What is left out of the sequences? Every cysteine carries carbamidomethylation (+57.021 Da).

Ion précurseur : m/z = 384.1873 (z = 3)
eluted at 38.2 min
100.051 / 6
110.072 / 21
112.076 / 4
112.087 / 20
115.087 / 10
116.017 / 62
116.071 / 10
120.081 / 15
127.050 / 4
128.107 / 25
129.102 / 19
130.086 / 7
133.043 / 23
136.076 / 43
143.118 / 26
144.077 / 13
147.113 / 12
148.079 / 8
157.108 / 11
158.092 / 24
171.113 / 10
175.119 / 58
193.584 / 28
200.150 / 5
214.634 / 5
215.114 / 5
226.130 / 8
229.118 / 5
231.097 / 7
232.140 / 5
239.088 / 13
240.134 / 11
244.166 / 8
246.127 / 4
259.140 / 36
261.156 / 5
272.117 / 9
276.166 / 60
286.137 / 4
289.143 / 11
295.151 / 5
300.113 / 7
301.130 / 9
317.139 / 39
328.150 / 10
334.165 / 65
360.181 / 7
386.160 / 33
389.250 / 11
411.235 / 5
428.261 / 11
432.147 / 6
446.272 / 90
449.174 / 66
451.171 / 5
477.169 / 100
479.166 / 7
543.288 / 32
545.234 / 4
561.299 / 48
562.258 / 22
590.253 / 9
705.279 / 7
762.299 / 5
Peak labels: 112.087 (immonium R-NH3), 133.043 (immonium C(cam)), 143.118 (internal-GL-CO), 157.108 (y1-H2O), 158.092 (y1-NH3), 171.113 (internal-GL), 175.119 (y1), 214.634 (y4-H2O++), 229.118 (internal-LD), 239.088 (b3++), 259.140 (y2-NH3), 276.166 (y2), 286.137 (internal-LDG), 289.143 (a2), 300.113 (b2-NH3), 317.139 (b2), 389.250 (y3), 428.261 (y4-H2O), 446.272 (y4), 449.174 (a3), 477.169 (b3), 543.288 (y5-H2O), 561.299 (y5), 562.258 (a4), 590.253 (b4), 705.279 (b5), 762.299 (b6)
Top candidate: RCCLDGLTR [confident]
Molecular formula: C44H79N17O15S2
Precursor mass error: +1.5 ppm
Intensity explained: 59%
Bond coverage: 7 of 8
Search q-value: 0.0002
Taxon: Equus caballus
Stretches of unproven order: R1-C2

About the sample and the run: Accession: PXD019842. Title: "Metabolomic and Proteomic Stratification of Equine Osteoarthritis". Species: Equus caballus. Sample conditions: material: synovial fluid; extract: ProteoMiner depleted. Digestion protease: trypsin. The measurements were made on Q Exactive.